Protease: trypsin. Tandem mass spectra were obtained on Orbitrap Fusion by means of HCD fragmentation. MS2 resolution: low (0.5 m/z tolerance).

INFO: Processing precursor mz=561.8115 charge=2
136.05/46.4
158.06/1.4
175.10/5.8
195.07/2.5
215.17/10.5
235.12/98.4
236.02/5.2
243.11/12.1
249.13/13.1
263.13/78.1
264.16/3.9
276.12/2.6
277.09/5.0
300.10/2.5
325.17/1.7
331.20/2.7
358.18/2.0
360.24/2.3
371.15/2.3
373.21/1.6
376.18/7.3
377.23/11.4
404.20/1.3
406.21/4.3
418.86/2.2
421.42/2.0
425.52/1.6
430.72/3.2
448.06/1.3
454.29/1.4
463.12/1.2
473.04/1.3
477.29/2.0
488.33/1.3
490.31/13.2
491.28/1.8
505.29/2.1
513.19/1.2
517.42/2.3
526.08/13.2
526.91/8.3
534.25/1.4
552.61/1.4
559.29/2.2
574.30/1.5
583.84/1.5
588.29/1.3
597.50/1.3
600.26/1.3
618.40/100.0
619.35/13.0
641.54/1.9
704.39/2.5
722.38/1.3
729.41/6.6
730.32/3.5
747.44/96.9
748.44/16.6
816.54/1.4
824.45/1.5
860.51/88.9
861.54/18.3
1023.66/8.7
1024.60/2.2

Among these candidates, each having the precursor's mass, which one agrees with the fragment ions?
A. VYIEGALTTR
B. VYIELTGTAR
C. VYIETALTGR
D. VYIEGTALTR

A = VYIEGALTTR. Looking at matched b and y ions, we get 12 for A, 10 for B, 10 for C and 10 for D.

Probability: 0.99
Ion assignments:
136.05 → imm Y
175.10 → y1
235.12 → a2
263.13 → b2
276.12 → y2
360.24 → y3-NH3
376.18 → b3
377.23 → y3
430.72 → y8++
477.29 → a4
490.31 → y4
491.28 → y4 isotope
505.29 → b4
618.40 → y6
619.35 → y6 isotope
729.41 → y7-H2O
747.44 → y7
748.44 → y7 isotope
860.51 → y8
861.54 → y8 isotope
1023.66 → y9
1024.60 → y9 isotope